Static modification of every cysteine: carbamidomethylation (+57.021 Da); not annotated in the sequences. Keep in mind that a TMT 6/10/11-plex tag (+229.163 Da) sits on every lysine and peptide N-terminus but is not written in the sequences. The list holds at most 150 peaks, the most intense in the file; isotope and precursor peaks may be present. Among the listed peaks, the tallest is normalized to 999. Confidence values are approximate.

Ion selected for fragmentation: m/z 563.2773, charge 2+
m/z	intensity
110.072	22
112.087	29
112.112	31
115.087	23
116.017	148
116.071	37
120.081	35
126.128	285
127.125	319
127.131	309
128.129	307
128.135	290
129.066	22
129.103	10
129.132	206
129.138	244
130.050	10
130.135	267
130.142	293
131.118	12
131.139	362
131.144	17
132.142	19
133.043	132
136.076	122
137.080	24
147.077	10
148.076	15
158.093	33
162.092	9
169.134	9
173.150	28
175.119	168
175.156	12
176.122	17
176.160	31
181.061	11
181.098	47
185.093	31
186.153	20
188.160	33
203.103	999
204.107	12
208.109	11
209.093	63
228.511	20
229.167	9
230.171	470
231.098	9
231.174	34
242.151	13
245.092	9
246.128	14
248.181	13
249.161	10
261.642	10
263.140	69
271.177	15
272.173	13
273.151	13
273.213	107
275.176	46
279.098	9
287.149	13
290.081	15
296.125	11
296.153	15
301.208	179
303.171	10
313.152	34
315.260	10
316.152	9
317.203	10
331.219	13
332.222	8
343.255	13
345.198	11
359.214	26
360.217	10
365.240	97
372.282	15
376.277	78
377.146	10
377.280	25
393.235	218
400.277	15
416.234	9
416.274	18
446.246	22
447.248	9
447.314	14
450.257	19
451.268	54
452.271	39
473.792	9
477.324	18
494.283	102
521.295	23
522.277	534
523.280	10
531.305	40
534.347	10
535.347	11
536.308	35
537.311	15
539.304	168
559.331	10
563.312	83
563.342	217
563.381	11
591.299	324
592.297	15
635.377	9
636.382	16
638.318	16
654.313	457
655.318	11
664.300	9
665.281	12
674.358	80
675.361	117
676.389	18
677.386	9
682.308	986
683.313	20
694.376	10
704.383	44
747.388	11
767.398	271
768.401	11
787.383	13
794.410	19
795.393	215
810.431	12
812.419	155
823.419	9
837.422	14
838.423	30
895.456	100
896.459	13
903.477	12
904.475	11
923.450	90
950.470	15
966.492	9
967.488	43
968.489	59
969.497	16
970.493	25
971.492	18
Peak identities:
y2+	203.10
b3+	682.31
b2+	522.28
whole tag	230.17
a3+	654.31
reporter ion	131.14
reporter ion	127.13
reporter ion	127.13
reporter ion	128.13
reporter ion	130.14
reporter ion	128.14
reporter ion	126.13
a4+	767.40
reporter ion	130.14
reporter ion	129.14
b1+	393.24
b4+	795.39
reporter ion	129.13
imm. C(cam)	133.04
imm. Y	136.08
a2+	494.28
a5+	895.46
a1+	365.24
b5+	923.45
whole tag 13C	231.17
y3-H2O+	313.15
y2-H2O+	185.09
imm. Y 13C	137.08
b3+ 13C	683.31
reporter ion 13C	132.14
reporter ion	131.14
internal EC	290.08
internal LQ	242.15
a5+ 13C	896.46
y2+ 13C	204.11
a3+ 13C	655.32
a4+ 13C	768.40
b2+ 13C	523.28
b3-H2O+	664.30
Match: YECLQPS - fairly confident
Chemical formula: C46[13C]4H77N10[15N]O16S | Calculated monoisotopic mass: 1124.5375 Da | Explained intensity: 68% | Bond coverage: 5 of 6 | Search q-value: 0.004 | Protein match: Catabolic L-serine/threonine dehydratase (CHA1, P25379) | Position in protein: 27-33 | Cleavage: one end was not made by the enzyme | Stretches of unproven order: P6-S7

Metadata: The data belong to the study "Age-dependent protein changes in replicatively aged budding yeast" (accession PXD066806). Sample species: Saccharomyces cerevisiae. The study asks which nuclear proteins change in abundance in the earliest stages of replicative aging in budding yeast. Nuclei from young daughter cells (about 0-2 generations) and moderately aged mother cells (about 6-7 generations) from mini-chemostat aging devices were compared by TMT proteomics, with 5 biological replicates per group multiplexed together. Sample conditions: strain: BY4743 (diploid); material: isolated nuclei. The digesting enzyme was trypsin. MS used: Q Exactive.